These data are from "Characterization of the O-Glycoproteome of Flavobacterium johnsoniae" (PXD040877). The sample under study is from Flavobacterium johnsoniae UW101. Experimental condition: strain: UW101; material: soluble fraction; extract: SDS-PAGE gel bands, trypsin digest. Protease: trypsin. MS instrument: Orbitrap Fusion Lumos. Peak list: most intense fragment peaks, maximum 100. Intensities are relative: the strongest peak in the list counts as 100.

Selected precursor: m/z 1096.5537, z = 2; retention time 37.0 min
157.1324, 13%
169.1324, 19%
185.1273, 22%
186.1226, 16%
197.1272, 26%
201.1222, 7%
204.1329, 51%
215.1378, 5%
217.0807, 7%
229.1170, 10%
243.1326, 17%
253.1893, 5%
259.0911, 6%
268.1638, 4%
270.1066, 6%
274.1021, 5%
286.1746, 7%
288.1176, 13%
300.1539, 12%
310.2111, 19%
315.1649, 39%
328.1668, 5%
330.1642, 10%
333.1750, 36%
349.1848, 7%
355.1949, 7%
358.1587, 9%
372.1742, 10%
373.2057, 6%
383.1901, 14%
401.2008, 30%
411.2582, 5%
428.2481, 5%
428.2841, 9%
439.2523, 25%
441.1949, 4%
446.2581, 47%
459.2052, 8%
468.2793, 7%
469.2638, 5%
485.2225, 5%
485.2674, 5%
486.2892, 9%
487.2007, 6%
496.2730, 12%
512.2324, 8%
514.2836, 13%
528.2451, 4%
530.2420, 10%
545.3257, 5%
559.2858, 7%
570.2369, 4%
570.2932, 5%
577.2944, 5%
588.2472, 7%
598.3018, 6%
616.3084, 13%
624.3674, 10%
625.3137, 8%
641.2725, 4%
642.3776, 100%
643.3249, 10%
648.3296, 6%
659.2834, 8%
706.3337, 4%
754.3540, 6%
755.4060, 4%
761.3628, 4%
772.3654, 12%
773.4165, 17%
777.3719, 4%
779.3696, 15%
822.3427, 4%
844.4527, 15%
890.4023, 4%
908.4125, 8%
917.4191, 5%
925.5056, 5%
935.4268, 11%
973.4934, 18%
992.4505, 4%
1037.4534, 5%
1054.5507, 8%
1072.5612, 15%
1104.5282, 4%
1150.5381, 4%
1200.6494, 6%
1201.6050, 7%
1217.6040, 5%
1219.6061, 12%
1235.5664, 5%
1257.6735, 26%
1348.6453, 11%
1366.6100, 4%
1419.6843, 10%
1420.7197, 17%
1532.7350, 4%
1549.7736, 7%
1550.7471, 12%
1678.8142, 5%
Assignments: 204.13 = y2 +GK, 333.18 = y3 +E, 446.26 = y4 +L, 545.33 = y5 +V, 642.38 = y6 +P, 773.42 = y7 +M, 844.45 = y8 +A, 973.49 = y9 +E, 1072.56 = y10 +V, 1200.65 = y11 +K, 1257.67 = y12 +G, 1549.77 = y14 +EY, 1678.81 = y15 +E, 185.13 = b2 +LA, 286.17 = b3 +T, 401.20 = b4 +D, 514.28 = b5 +L, 643.32 = b6 +E, 772.37 = b7 +E, 935.43 = b8 +Y, 992.45 = b9 +G, 1219.61 = b11 +KV, 1348.65 = b12 +E, 1419.68 = b13 +A, 186.12 = y2-H2O, 315.16 = y3-H2O, 428.25 = y4-H2O, 624.37 = y6-H2O, 755.41 = y7-H2O, 1054.55 = y10-H2O, 268.16 = b3-H2O, 383.19 = b4-H2O, 496.27 = b5-H2O, 625.31 = b6-H2O, 754.35 = b7-H2O, 917.42 = b8-H2O, 1201.61 = b11-H2O, 157.13 = a2, 373.21 = a4, 486.29 = a5, 169.13 = int PV-CO, 197.13 = int PV, 201.12 = int DL-CO, 215.14 = int LE-CO, 217.08 = int TD, 229.12 = int DL, 243.13 = int LE, 259.09 = int EE, 270.11 = int ATD-H2O, 288.12 = int ATD, 300.15 = int VEA, 310.21 = int PVL, 328.17 = int MPV, 330.16 = int TDL, 349.18 = int YGK, 358.16 = int DLE, 372.17 = int LEE, 439.25 = int PVLE, 459.21 = int TDLE, 487.20 = int DLEE
Call: LATDLEEYGKVEAMPVLEGK
Confidence: 99%
Runners-up: none found
Modified residues: none
Theoretical neutral mass: 2191.1082 Da
Matched intensity: 78%
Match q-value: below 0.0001
Species: Flavobacterium johnsoniae
Neutral mass: 2191.093 Da
Order not shown by the fragments: L1-A2, G19-K20